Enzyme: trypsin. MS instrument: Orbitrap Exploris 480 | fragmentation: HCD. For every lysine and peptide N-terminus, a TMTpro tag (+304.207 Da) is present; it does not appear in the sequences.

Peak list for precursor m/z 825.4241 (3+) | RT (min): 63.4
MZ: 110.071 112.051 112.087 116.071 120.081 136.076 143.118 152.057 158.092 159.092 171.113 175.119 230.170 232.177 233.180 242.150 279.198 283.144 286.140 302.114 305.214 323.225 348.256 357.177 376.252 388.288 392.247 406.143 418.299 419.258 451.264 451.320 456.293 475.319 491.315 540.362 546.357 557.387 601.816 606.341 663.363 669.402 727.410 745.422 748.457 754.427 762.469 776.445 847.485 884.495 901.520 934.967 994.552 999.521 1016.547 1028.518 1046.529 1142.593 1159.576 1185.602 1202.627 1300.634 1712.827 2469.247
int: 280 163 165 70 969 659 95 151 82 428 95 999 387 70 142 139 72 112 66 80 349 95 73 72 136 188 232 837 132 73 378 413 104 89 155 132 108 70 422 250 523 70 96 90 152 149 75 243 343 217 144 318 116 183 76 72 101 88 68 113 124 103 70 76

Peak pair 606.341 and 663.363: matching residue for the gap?
Gap: 57.022 | Match: glycine (G) | Residue mass: 57.021

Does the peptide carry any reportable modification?
Modified: yes (deamidation on N3).

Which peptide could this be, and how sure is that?
  SVN[Deamidated]GLAFYDWDNTELIRR, probability 99%

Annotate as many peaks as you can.
112.087: imm R-17
120.081: imm F
136.076: imm Y
143.118: internal GL-28
158.092: y1-17
159.092: imm W
171.113: internal GL
175.119: y1
242.150: internal GLA
279.198: y4(2+)
286.140: internal N[Deamidated]GL
302.114: internal DW
305.214: intact tag
357.177: internal N[Deamidated]GLA
392.247: b1
451.264: y7(2+)
491.315: b2
540.362: y4-17
557.387: y4
601.816: y9(2+)
606.341: b3
663.363: b4
669.402: y5-17
748.457: a5
776.445: b5
847.485: b6
884.495: y7-17
901.520: y7
934.967: y15(2+)
994.552: b7
999.521: y8-17
1016.547: y8
1185.602: y9-17
1202.627: y9
1300.634: y10-17